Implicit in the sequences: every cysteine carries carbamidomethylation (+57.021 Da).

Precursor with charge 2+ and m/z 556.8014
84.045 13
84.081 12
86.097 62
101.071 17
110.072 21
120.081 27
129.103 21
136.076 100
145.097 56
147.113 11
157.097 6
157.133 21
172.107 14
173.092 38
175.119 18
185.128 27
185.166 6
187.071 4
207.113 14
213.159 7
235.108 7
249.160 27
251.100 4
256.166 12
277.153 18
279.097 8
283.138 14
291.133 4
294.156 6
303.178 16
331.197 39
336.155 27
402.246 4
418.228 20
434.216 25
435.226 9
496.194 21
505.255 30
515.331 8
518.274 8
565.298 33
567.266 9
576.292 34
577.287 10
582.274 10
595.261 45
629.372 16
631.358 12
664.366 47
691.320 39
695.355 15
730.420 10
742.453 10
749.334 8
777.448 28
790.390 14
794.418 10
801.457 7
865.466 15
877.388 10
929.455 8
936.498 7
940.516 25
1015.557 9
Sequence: TAYLVFSPSK (confidence 99%)
Formula: C53H81N11O15
Theoretical neutral mass: 1111.5914 Da
Error: -2.8 ppm
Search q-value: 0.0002
From protein: Alpha-2-macroglobulin (A2M, P01023)
Location: 447-456
Taxon: Homo sapiens
Residues the ladder does not order: T1-A2, P8-S9
Identified fragments: 147.113 y1 +K, 331.197 y3 +PS, 418.228 y4 +S, 565.298 y5 +F, 664.366 y6 +V, 777.448 y7 +L, 940.516 y8 +Y, 173.092 b2 +TA, 336.155 b3 +Y, 129.103 y1-H2O, 145.097 a2, 185.166 internal LV-CO, 207.113 internal AY-CO, 213.159 internal LV, 235.108 internal AY, 249.160 internal YL-CO, 277.153 internal YL, 84.081 imm K-NH3, 86.097 imm L/I, 120.081 imm F, 136.076 imm Y

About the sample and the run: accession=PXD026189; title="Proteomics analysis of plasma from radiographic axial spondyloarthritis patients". Source species: Homo sapiens. Sample conditions: material: depleted plasma; time: baseline; treatment: none (pre-treatment); clinical group: axial spondyloarthritis, non-responder. The proteins had been digested by trypsin. Data acquired on Q Exactive HF.